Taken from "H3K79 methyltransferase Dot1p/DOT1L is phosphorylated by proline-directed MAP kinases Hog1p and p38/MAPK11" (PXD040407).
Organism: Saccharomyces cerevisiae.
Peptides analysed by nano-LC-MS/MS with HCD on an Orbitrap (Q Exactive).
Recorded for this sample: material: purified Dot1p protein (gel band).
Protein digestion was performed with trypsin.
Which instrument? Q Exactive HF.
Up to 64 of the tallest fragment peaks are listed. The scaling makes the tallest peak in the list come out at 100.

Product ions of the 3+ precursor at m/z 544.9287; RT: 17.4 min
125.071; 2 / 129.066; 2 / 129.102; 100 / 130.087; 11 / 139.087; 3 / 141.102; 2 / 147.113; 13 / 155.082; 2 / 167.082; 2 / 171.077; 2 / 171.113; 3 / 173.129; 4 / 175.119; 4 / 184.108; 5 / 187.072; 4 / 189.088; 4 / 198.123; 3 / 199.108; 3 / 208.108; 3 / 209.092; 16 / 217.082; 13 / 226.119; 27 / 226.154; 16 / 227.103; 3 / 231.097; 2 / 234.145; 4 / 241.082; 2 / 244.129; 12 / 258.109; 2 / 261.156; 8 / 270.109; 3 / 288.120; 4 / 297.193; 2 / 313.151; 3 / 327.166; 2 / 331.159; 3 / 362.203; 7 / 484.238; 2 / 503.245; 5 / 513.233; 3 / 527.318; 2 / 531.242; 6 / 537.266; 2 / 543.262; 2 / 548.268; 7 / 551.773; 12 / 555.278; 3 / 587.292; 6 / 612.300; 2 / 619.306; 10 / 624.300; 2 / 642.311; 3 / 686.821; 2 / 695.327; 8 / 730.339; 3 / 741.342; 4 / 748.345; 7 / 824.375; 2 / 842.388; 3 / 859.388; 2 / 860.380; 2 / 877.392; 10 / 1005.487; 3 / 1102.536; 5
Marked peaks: 129.066 [internal AG], 129.102 [y1-H2O+], 130.087 [y1-NH3+], 147.113 [y1+], 187.072 [internal GE], 189.088 [internal SE-CO], 217.082 [internal SE], 226.119 [b2-H2O+], 226.154 [internal PK], 227.103 [b2-NH3+], 231.097 [internal ET], 244.129 [b2+], 258.109 [internal EAG], 261.156 [y2+], 270.109 [internal SEA-H2O], 288.120 [internal SEA], 297.193 [internal APK], 313.151 [b3-H2O+], 331.159 [b3+], 362.203 [y3+], 484.238 [internal PKEE], 503.245 [y9++], 513.233 [b5-H2O+], 531.242 [b5+], 543.262 [b10++], 548.268 [y5+], 551.773 [y10++], 555.278 [internal PKEEA], 587.292 [y11++], 612.300 [internal PKEEAG], 619.306 [y6+], 686.821 [b13++], 695.327 [y13++], 730.339 [y7-H2O+], 748.345 [y7+], 859.388 [y8-H2O+], 877.392 [y8+], 1005.487 [y9+], 1102.536 [y10+]
Proposed peptides: {"DKSEAPKEEAGETNK": 0.99}
Chemical formula: C66H109N19O29; Intensity explained: 80%; Bond coverage: 12 of 14; Observed mass: 1631.764 Da; Stretches of unproven order: D1-K2, G11-E12